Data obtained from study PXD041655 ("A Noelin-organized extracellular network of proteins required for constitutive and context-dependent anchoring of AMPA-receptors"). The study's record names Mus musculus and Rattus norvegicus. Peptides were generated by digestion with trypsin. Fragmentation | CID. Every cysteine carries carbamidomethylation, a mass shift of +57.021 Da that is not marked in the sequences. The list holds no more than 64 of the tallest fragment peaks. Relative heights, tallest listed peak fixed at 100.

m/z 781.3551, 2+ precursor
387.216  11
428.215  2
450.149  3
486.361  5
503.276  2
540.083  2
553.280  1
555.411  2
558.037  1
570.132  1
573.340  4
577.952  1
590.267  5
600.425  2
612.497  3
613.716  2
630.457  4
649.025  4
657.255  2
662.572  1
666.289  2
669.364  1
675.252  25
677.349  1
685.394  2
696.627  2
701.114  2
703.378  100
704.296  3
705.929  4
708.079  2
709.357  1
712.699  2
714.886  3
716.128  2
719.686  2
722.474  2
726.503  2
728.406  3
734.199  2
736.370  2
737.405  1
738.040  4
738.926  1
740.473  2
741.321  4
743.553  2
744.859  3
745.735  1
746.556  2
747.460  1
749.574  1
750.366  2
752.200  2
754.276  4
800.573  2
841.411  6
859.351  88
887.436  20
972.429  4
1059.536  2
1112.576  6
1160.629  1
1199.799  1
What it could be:
#1 RGSTTSIPSPQSDGGD [0.80]
Peak identities:
450.149  y5
675.252  y7
859.351  y9
972.429  y10
703.378  b7
1112.576  b11
657.255  y7-18